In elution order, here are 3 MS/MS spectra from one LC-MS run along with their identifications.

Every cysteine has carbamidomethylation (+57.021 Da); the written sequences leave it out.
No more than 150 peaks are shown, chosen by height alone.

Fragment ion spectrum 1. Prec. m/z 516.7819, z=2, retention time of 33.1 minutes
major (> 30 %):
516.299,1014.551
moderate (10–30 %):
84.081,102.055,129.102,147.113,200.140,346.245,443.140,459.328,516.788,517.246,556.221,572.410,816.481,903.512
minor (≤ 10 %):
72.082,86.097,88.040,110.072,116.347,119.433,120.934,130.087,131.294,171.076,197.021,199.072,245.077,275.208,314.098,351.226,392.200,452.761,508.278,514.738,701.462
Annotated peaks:
- 147.113: y1+
- 275.208: y2+
- 346.245: y3+
- 459.328: y4+
- 572.410: y5+
- 701.462: y6+
- 351.226: y6++
- 816.481: y7+
- 903.512: y8+
- 129.102: y1-H2O+
- 130.087: y1-NH3+
- 199.072: b2-H2O+
- 314.098: b3-H2O+
- 443.140: b4-H2O+
- 556.221: b5-H2O+
- 102.055: a1+
- 200.140: AK internal
- 245.077: DE internal
- 84.081: Imm-K-NH3
- 86.097: Imm-L/I
- 88.040: Imm-D
Putative peptide: ESDELIAKK [near certain]
Precursor mass error: -0.6 ppm

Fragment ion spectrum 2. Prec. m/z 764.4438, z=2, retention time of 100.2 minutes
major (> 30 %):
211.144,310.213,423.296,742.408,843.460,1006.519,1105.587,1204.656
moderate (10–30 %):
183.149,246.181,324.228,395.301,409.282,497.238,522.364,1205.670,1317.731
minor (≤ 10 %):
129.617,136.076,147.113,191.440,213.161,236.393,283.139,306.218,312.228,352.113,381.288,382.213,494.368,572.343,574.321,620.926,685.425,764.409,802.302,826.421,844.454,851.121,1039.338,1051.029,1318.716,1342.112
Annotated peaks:
- 147.113: y1+
- 246.181: y2+
- 574.321: y5+
- 742.408: y7+
- 843.460: y8+
- 1006.519: y9+
- 1105.587: y10+
- 1204.656: y11+
- 1317.731: y12+
- 211.144: b2+
- 324.228: b3+
- 423.296: b4+
- 522.364: b5+
- 685.425: b6+
- 826.421: y8-NH3+
- 306.218: b3-H2O+
- 183.149: a2+
- 395.301: a4+
- 494.368: a5+
- 213.161: IV internal
- 283.139: PAN internal
- 310.213: PIV internal
- 312.228: IVV internal
- 409.282: PIVV internal
- 497.238: PANVD internal
- 572.343: PIVVY internal
- 136.076: Imm-Y
- 1205.670: y11+ isotope
Putative peptide: LPIVVYTPANVDVK [near certain]
Precursor mass error: +1.4 ppm

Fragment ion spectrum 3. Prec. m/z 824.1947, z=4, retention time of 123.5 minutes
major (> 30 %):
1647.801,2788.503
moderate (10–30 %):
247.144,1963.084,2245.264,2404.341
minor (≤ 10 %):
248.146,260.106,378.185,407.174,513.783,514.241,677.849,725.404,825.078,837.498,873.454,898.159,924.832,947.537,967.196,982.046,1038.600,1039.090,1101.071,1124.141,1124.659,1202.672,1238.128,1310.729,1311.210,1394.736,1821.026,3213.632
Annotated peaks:
- 837.498: y8+
- 1963.084: y20+
- 982.046: y20++
- 1038.600: y21++
- 2404.341: y25+
- 1202.672: y25++
- 1310.729: y27++
- 2788.503: y29+
- 1394.736: y29++
- 247.144: b2+
- 378.185: b3+
- 260.106: MQ internal
- 407.174: FMQ internal
- 248.146: b2+ isotope
Putative peptide: VFMQPASEGTGIIAGGAMRAVLEVAGVHNVLAK [very likely]
Precursor mass error: +2.2 ppm
Taxon: Salmonella typhimurium

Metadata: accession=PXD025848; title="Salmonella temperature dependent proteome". The origin of the sample is Salmonella enterica subsp. enterica serovar Typhimurium str. 14028S. The study examines how Salmonella Typhimurium adapts its proteome to growth outside the host, combining nutrient-rich (LB) or minimal (PCN) medium with growth temperatures from 8 °C to 37 °C. Whole-cell lysates of wild-type cultures at late-log phase were analysed by label-free quantification, with three biological replicates per condition. Each lower temperature was compared with 37 °C in the same medium. Sample conditions: strain: 14028s (NCTC 12023); genotype: wild type; material: whole cell lysate; treatment: growth temperature 20 °C; medium: LB medium. Enzyme used for proteolysis: trypsin. The spectra were recorded on Q Exactive.